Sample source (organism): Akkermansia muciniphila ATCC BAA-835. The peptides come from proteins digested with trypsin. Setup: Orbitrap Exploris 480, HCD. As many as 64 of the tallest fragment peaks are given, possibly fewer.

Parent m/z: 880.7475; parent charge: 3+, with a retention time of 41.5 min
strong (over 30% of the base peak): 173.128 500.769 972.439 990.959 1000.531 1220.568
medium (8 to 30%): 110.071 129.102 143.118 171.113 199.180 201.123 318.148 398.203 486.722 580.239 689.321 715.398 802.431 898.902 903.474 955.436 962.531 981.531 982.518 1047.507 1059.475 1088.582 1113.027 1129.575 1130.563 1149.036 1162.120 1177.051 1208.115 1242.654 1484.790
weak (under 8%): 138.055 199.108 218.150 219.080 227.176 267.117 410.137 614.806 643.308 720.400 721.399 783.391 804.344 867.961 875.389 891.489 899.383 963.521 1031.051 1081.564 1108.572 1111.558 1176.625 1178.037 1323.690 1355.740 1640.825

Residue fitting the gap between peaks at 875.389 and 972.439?
Gap 97.050: proline (P), residue mass 97.053.

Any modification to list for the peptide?
No reportable modification.

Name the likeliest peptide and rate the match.
1) SLSGAMLALYRMSEASPADGEEQAR - 90%

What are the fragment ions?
{"y18²⁺": 990.959, "a2": 173.128, "y23²⁺": 1220.568, "y9": 972.439, "y19²⁺": 1047.507, "y20²⁺": 1113.027, "y6": 689.321, "y9²⁺": 486.722, "y17²⁺": 955.436, "b2": 201.123, "y22²⁺": 1177.051, "y16²⁺": 898.902, "y10": 1059.475, "b5-H2O": 398.203, "y8": 875.389, "y7": 804.344}
Another precursor seems to contribute: VAM[Oxidation]FDVAGVHIELLEPTSPESAIAK/3 at m/z 880.79, with b2 171.113, y2 218.150, b3 318.148, y7 715.398, y8 802.431, y9 903.474, y10 1000.531, y11 1129.575, y12 1242.654, y13 1355.740, y14 1484.790